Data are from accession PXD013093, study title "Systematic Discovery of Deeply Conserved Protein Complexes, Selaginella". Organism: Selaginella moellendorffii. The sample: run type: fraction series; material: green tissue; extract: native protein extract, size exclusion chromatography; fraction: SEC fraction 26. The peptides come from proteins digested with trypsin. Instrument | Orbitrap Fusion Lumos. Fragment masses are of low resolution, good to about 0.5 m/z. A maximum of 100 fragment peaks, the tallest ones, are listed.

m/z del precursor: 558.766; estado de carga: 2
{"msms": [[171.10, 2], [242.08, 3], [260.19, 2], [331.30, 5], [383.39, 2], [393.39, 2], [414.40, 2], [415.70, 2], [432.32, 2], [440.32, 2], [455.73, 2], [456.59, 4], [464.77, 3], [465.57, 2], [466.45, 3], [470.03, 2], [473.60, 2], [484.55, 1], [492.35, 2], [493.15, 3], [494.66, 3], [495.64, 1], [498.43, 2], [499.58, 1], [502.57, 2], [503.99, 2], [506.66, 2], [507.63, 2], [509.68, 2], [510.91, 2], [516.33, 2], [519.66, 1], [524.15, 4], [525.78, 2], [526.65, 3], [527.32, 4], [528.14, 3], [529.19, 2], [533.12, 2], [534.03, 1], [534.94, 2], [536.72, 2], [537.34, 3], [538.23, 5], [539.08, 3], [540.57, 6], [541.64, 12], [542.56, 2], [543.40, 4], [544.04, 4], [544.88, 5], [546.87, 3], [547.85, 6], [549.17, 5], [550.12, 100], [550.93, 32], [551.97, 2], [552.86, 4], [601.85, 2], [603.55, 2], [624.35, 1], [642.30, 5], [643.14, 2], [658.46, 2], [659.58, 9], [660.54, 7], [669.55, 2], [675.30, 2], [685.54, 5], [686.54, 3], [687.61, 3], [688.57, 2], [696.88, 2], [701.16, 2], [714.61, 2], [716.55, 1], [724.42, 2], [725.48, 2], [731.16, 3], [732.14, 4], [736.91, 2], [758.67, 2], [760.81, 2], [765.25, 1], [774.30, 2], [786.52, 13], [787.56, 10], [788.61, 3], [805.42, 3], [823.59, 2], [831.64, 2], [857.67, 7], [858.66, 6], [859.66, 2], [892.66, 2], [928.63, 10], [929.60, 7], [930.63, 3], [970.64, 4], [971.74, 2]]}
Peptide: STAATEYVM(+15.99)K
Confidence: confident, 99%
Calculated mass: 1115.5169 Da; Matched intensity: 38%; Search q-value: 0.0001; Protein: Uncharacterized protein (SELMODRAFT_125189, D8SQC4); Protein positions: 12-21; Protein's organism: Selaginella moellendorffii; Observed mass: 1115.517 Da
Fragment assignments: [(393.39, "y3"), (685.54, "y5"), (786.52, "y6"), (857.67, "y7"), (928.63, "y8"), (331.30, "b4"), (432.32, "b5"), (970.64, "b9"), (414.40, "b5-H2O"), (543.40, "b6-H2O"), (550.12, "parent-H2O++"), (686.54, "y5 isotope"), (929.60, "y8 isotope"), (971.74, "b9 isotope")]